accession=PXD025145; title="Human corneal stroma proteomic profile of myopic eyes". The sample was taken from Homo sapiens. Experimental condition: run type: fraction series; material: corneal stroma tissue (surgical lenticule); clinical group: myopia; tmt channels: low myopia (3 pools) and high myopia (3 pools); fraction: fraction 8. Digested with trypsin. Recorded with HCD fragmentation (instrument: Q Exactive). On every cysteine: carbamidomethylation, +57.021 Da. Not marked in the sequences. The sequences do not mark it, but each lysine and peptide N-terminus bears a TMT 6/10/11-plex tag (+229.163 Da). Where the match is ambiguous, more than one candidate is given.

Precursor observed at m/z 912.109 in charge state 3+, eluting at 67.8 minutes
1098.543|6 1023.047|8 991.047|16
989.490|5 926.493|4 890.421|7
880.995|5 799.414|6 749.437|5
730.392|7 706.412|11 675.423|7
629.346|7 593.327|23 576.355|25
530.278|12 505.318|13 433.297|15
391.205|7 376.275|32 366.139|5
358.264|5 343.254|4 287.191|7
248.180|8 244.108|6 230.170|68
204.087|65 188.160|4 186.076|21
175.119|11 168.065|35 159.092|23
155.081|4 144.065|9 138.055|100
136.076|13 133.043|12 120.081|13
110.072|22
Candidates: unassigned
Measured neutral mass: 2733.305 Da